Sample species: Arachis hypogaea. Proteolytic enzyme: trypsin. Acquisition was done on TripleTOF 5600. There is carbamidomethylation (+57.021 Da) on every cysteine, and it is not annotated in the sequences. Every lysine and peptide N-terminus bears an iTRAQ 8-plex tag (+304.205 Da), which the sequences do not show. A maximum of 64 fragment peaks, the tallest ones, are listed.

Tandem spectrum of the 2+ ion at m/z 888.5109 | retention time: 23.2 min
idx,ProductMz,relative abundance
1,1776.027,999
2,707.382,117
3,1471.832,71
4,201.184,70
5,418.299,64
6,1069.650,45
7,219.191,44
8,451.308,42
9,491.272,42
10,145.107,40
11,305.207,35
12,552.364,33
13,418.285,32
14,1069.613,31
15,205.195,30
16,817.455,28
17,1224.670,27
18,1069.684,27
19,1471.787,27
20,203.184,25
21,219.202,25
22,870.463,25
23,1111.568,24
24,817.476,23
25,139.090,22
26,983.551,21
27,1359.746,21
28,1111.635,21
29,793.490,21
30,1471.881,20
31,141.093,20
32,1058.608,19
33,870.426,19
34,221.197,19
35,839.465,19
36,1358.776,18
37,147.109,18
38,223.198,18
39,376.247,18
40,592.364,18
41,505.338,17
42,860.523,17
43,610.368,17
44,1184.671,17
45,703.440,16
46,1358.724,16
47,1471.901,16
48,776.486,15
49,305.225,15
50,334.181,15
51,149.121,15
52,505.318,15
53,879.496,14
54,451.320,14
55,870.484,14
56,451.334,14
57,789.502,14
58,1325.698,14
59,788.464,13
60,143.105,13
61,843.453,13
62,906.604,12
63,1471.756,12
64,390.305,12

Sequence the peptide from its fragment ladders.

The uncharged mass of the precursor at m/z 888.5109 (2+) is 1775.007 Da.

y series, read from the C-terminus, beginning at water plus a proton (19.018):
y1 451.320: +432.302 = K(+304.21)
y2 552.364: +101.044 = T
y? 906.604: +354.240 = a gap (residues unknown)
y? 1069.650: +163.046 = Y
y? 1184.671: +115.021 = perhaps D
y? 1358.724: +174.053 = perhaps S + S
What remains between the final y ion and the whole peptide (MH+)? 417.29 = L/I with the terminal +304.21

b series, read from the N-terminus, starting from a proton (1.007):
b1 418.299: +417.292 = L/I with the terminal +304.21
b2 505.338: +87.039 = S
b3 592.364: +87.026 = S
b4 707.382: +115.018 = perhaps D
b5 870.463: +163.081 = Y
b6 983.551: +113.088 = L/I

Between the cleavages of b 983.551 and y 552.364, by the precursor mass: 241.11 = a gap (residues unknown)

These singly charged ions give only part of the sequence: LSS<gap 115.018>YL<gap 241.11>TK. Any L could be I.

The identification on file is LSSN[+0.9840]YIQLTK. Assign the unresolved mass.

115.018 Da is N[+0.9840], whose residues add up to 115.027.
241.11 Da is QL, whose residues add up to 241.143.
Total: 1775.029 Da calculated, 1775.007 Da from the precursor.

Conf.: 99%
Fragment ions: 451.320 y1; 552.364 y2; 906.604 y5; 1069.650 y6; 1184.671 y7; 1358.724 y9; 418.299 b1; 505.338 b2; 592.364 b3; 707.382 b4; 870.463 b5; 983.551 b6; 1224.670 b8; 776.486 y4-NH3; 390.305 a1